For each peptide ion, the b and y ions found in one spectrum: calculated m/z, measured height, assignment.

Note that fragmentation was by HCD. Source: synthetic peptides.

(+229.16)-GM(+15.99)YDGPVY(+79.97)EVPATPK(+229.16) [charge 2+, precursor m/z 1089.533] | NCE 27
287.192; 0.03 <b(1)>
376.276; 0.06 <y(1)>
434.227; 0.06 <b(2)>
473.328; 1.00 <y(2)>
574.376; 0.21 <y(3)>
597.290; 0.05 <b(3)>
645.413; 0.03 <y(4)>
712.317; 0.70 <b(4)>
742.466; 0.75 <y(5)>
769.339; 0.07 <b(5)>
841.534; 0.08 <y(6)>
965.460; 0.05 <b(7)>
970.577; 0.03 <y(7)>
1208.490; 0.02 <b(8)>
1213.607; 0.03 <y(8)>
1337.532; 0.04 <b(9)>
1409.728; 0.03 <y(10)>
1436.601; 0.18 <b(10)>
1466.749; 0.22 <y(11)>
1581.776; 0.01 <y(12)>
1604.691; 0.03 <b(12)>
1705.738; 0.03 <b(13)>
1744.840; 0.01 <y(13)>

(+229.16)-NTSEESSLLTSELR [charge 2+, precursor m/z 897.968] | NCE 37
175.119; 0.84 <y(1)>
288.203; 1.00 <y(2)>
344.213; 0.63 <b(1)>
445.261; 0.29 <b(2)>
503.282; 0.01 <y(9)++>
504.278; 0.18 <y(4)>
532.293; 0.23 <b(3)>
605.325; 0.16 <y(5)>
661.335; 0.41 <b(4)>
718.409; 0.14 <y(6)>
790.378; 0.41 <b(5)>
831.493; 0.11 <y(7)>
877.410; 0.28 <b(6)>
918.525; 0.13 <y(8)>
964.442; 0.60 <b(7)>
1005.557; 0.38 <y(9)>
1077.526; 0.46 <b(8)>
1134.600; 0.26 <y(10)>
1190.610; 0.26 <b(9)>
1263.643; 0.15 <y(11)>
1291.658; 0.08 <b(10)>
1350.675; 0.29 <y(12)>
1378.690; 0.03 <b(11)>
1451.722; 0.24 <y(13)>
1507.733; 0.10 <b(12)>

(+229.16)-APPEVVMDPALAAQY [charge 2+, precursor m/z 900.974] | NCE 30
182.081; 0.05 <y(1)>
301.207; 0.20 <b(1)>
310.140; 0.19 <y(2)>
381.177; 0.04 <y(3)>
398.260; 0.03 <b(2)>
452.214; 0.03 <y(4)>
624.355; 0.19 <b(4)>
723.424; 0.55 <b(5)>
733.388; 0.06 <y(7)>
822.492; 0.47 <b(6)>
953.533; 0.33 <b(7)>
1068.560; 1.00 <b(8)>
1236.650; 0.23 <b(10)>
1349.734; 0.09 <b(11)>
1420.771; 0.09 <b(12)>
1491.808; 0.06 <b(13)>

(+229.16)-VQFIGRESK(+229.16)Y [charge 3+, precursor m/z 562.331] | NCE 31
182.081; 0.09 <y(1)>
329.239; 0.35 <b(1)>
457.297; 0.62 <b(2)>
465.790; 0.22 <b(6)++>
530.311; 0.09 <b(7)++>
539.339; 0.27 <y(2)>
541.314; 0.10 <y(7)++>
604.366; 1.00 <b(3)>
614.848; 0.15 <y(8)++>
626.371; 0.55 <y(3)>
678.877; 0.45 <y(9)++>
717.450; 0.39 <b(4)>
755.414; 0.74 <y(4)>
774.471; 0.15 <b(5)>

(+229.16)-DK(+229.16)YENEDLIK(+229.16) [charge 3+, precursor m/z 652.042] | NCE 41
345.197; 0.30 <b(1)>
351.731; 0.09 <b(2)++>
376.276; 0.63 <y(1)>
433.263; 0.08 <b(3)++>
489.360; 0.31 <y(2)>
497.784; 0.18 <b(4)++>
554.806; 0.15 <b(5)++>
602.444; 0.35 <y(3)>
619.327; 0.12 <b(6)++>
676.840; 1.00 <b(7)++>
702.455; 0.03 <b(2)>
717.471; 0.11 <y(4)>
733.382; 0.10 <b(8)++>
789.924; 0.02 <b(9)++>
805.464; 0.08 <y(9)++>
846.513; 0.04 <y(5)>
960.556; 0.10 <y(6)>
994.561; 0.04 <b(4)>
1089.599; 0.04 <y(7)>
1108.604; 0.03 <b(5)>
1237.646; 0.03 <b(6)>
1252.662; 0.04 <y(8)>
1352.673; 0.16 <b(7)>
1465.757; 0.03 <b(8)>

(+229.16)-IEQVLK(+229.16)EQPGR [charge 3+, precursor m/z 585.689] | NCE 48
175.119; 0.68 <y(1)>
232.140; 0.09 <y(2)>
329.193; 0.47 <y(3)>
343.254; 0.51 <b(1)>
457.252; 0.18 <y(4)>
472.297; 0.84 <b(2)>
585.387; 0.04 <b(6)++>
586.294; 0.11 <y(5)>
600.355; 1.00 <b(3)>
699.424; 0.39 <b(4)>
812.508; 0.16 <b(5)>
943.552; 0.03 <y(6)>
1056.636; 0.04 <y(7)>
1155.705; 0.02 <y(8)>